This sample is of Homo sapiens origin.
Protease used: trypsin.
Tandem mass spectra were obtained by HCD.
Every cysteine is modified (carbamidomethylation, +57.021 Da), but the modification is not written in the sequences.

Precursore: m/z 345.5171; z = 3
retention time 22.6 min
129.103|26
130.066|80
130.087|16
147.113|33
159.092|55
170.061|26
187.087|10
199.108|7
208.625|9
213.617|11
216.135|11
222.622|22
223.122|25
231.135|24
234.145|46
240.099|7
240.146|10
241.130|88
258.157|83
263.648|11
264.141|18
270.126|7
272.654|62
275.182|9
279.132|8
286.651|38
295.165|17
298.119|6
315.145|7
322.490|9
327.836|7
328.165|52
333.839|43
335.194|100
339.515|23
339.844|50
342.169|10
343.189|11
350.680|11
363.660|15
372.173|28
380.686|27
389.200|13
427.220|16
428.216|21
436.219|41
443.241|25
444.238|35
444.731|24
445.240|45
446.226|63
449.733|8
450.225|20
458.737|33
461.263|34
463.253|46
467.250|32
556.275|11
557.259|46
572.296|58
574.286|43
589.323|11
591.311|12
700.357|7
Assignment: TRWQQTSK [near certain]
Protein: Rho GTPase-activating protein 44 (ARHGAP44, Q17R89); Protein's organism: Homo sapiens; Order not fixed by the main ion series: none
Fragment matches:
129.103|26 <y1-H2O>
130.066|80 <unknown>
130.087|16 <y1-NH3>
147.113|33 <y1>
159.092|55 <unknown>
170.061|26 <unknown>
187.087|10 <unknown>
199.108|7 <unknown>
208.625|9 <unknown>
213.617|11 <b3-H2O++>
216.135|11 <y2-H2O>
222.622|22 <b3++>
223.122|25 <y4-H2O++>
231.135|24 <unknown>
234.145|46 <y2>
240.099|7 <unknown>
240.146|10 <b2-H2O>
241.130|88 <b2-NH3>
258.157|83 <b2>
263.648|11 <unknown>
264.141|18 <unknown>
270.126|7 <unknown>
272.654|62 <unknown>
275.182|9 <unknown>
279.132|8 <unknown>
286.651|38 <b4++>
295.165|17 <unknown>
298.119|6 <unknown>
315.145|7 <WQ internal>
322.490|9 <unknown>
327.836|7 <unknown>
328.165|52 <unknown>
333.839|43 <unknown>
335.194|100 <y3>
339.515|23 <p-H2O+++>
339.844|50 <p-NH3+++>
342.169|10 <b5-NH3++>
343.189|11 <RW internal>
350.680|11 <b5++>
363.660|15 <unknown>
372.173|28 <unknown>
380.686|27 <y6-NH3++>
389.200|13 <y6++>
427.220|16 <unknown>
428.216|21 <unknown>
436.219|41 <unknown>
443.241|25 <unknown>
444.238|35 <b3>
444.731|24 <unknown>
445.240|45 <y4-H2O>
446.226|63 <y4-NH3>
449.733|8 <unknown>
450.225|20 <unknown>
458.737|33 <y7-NH3++>
461.263|34 <unknown>
463.253|46 <y4>
467.250|32 <y7++>
556.275|11 <unknown>
557.259|46 <unknown>
572.296|58 <b4>
574.286|43 <y5-NH3>
589.323|11 <unknown>
591.311|12 <y5>
700.357|7 <b5>